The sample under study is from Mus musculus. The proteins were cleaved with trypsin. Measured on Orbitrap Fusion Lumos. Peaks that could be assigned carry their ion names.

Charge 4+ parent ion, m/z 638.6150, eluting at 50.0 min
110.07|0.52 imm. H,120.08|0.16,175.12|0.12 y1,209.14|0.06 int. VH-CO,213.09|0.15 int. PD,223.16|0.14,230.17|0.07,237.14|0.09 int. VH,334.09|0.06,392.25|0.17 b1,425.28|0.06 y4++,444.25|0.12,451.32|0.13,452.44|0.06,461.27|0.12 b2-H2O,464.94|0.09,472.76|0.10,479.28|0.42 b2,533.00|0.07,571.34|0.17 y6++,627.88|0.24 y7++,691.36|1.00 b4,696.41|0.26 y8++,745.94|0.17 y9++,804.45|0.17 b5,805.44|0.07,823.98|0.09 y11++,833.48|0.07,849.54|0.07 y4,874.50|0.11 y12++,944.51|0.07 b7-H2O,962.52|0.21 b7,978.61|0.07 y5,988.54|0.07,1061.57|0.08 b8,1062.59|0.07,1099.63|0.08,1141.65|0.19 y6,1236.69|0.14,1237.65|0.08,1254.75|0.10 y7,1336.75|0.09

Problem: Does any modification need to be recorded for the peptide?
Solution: Yes - a TMTpro tag on the N-terminus and a TMTpro tag on K16.

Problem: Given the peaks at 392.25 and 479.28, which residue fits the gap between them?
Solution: Observed difference: 87.03. Matching residue: serine (S). Residue mass: 87.03.

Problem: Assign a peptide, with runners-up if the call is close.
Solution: [TMTpro]-SSPDLTGVVHIYEELK[TMTpro]R, 0.99

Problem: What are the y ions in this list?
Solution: y1, y4, y5, y6, y7, y8, y9, y11 and y12.